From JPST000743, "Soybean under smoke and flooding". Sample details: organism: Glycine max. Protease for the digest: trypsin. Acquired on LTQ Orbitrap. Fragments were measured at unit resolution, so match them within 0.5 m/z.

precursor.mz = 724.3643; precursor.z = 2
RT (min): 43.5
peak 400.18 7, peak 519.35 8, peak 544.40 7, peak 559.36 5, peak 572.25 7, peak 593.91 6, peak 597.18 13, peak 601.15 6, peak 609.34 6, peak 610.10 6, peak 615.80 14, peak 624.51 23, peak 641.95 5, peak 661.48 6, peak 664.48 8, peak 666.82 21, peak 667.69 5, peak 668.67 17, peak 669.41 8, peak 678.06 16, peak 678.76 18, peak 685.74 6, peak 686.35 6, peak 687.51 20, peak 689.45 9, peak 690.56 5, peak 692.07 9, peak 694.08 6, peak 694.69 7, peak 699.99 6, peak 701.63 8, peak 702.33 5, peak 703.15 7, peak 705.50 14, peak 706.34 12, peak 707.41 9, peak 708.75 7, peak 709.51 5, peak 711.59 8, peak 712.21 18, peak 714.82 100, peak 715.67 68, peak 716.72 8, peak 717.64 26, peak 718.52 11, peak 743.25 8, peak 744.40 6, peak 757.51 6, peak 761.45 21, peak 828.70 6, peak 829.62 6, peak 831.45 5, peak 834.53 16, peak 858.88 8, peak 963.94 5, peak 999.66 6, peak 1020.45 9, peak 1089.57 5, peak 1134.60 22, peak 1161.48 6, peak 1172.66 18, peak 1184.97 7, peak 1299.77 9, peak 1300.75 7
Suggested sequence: SIINGEFPAGWEK
How sure: near certain, 99%
Modifications: none
Formula: C67H98N16O20
Cleavages seen: 7 of 12
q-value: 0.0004
Residues whose order the peaks leave open: S1-I2, G5-E6, P8-A9, G10-W11, E12-K13
Identified fragments: 519.35 is y_4+ | 687.51 is y_6+ | 834.53 is y_7+ | 1020.45 is y_9+ | 1134.60 is y_10+ | 624.51 is y_11++ | 761.45 is b_7+ | 1172.66 is b_11+ | 669.41 is y_6-H2O+